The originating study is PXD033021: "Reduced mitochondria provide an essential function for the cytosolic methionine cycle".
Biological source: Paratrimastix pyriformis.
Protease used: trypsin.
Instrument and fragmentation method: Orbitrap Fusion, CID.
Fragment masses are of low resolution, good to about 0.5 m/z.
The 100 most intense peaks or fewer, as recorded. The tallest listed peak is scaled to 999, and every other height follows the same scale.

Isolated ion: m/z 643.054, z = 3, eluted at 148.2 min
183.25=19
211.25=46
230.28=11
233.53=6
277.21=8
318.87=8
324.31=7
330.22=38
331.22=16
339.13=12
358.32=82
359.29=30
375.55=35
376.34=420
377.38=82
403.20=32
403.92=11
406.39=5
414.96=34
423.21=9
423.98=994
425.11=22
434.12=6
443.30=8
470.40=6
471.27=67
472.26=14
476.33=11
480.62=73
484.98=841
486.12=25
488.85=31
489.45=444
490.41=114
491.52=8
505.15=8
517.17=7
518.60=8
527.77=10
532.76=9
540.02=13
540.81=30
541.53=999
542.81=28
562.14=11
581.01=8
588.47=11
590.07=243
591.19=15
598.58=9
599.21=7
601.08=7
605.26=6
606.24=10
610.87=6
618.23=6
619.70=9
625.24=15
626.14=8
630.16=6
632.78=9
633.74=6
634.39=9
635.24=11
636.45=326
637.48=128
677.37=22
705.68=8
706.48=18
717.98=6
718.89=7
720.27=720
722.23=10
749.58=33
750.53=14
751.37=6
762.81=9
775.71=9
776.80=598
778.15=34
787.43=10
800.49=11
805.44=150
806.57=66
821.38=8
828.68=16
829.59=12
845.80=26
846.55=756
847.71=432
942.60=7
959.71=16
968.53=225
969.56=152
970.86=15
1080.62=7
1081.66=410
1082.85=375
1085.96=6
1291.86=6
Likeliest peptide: (+229.16)-QFTAQYLPLFIK(+229.16)
ID confidence: near certain, 99%
Next best: none close
Modifications: a TMT 6/10/11-plex tag on the N-terminus and a TMT 6/10/11-plex tag on K12
Matched intensity: 86%
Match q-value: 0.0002
Protein's organism: Paratrimastix pyriformis
Matched peaks:
376.34 → y1
489.45 → y2
636.45 → y3
749.58 → y4
375.55 → y4++
846.55 → y5
423.98 → y5++
480.62 → y6++
677.37 → b4
805.44 → b5
968.53 → b6
484.98 → b6++
1081.66 → b7
541.53 → b7++
590.07 → b8++
720.27 → b10++
776.80 → b11++
330.22 → a1
358.32 → b1 or y1-H2O
377.38 → y1 13C
490.41 → y2 13C
637.48 → y3 13C
750.53 → y4 13C
806.57 → b5 13C
847.71 → y5 13C
969.56 → b6 13C